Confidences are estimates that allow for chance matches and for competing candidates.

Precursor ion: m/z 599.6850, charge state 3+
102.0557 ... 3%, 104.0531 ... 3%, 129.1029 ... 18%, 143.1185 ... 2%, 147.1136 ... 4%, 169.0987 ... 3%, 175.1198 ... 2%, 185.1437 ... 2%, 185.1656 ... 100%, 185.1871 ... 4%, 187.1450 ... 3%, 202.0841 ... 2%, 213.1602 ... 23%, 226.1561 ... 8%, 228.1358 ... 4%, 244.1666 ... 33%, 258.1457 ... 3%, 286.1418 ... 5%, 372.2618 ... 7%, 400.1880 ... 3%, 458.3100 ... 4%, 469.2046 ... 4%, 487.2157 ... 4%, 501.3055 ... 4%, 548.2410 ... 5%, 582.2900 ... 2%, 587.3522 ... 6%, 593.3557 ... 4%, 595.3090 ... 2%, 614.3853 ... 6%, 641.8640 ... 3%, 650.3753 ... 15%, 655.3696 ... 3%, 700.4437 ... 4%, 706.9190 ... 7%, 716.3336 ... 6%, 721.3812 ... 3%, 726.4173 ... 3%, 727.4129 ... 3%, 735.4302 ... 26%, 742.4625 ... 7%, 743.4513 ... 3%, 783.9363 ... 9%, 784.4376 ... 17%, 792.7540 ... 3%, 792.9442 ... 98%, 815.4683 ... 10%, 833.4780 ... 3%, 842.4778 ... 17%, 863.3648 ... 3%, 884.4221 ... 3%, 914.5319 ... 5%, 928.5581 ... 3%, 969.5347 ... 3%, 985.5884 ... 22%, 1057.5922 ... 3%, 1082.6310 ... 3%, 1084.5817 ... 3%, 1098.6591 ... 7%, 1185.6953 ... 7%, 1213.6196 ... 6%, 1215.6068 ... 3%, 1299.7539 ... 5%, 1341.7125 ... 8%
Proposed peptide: LVDGLNSLGWKLEKPK - 99%
Mods: none
Calculated mass: 1796.0196 Da
Precursor error: +7.5 ppm
Matched intensity: 77%
Backbone bonds with an ion: 13 of 15
From protein: LL-diaminopimelate aminotransferase (dapL, A0A1M6BR64)
Neutral mass: 1796.033 Da
Peptide ends: one end was not made by the enzyme
Residues whose order the peaks leave open: S7-L8, W10-K11
Peak labels: immonium E at 102.0557, y1-H2O at 129.1029, y1 at 147.1136, a2 at 185.1656, NS internal at 202.0841, b2 at 213.1602, y2-H2O at 226.1561, LN internal at 228.1358, y2 at 244.1666, EK internal at 258.1457, DGL internal at 286.1418, y3 at 372.2618, y4 at 501.3055, y10^2 at 593.3557, b6-NH3 at 595.3090, y5 at 614.3853, y11-NH3^2 at 641.8640, y11^2 at 650.3753, y12^2 at 706.9190, y13-H2O^2 at 726.4173, y13^2 at 735.4302, y14-H2O^2 at 783.9363, y14-NH3^2 at 784.4376, y14^2 at 792.9442, y15-H2O^2 at 833.4780, y15^2 at 842.4778, y7 at 928.5581, y8 at 985.5884, y10 at 1185.6953, y11 at 1299.7539

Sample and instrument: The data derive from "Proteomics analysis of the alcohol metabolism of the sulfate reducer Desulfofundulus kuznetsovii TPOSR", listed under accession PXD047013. The specimen is from Desulfofundulus sp. TPOSR. The sample: strain: TPOSR (DSM 110707); genome: GCF_011393055.1; material: cells; treatment: lactate (20 mM) as electron donor; time: mid-exponential phase. Digest: trypsin. Spectra were acquired by HCD fragmentation; the instrument was Orbitrap Exploris 480.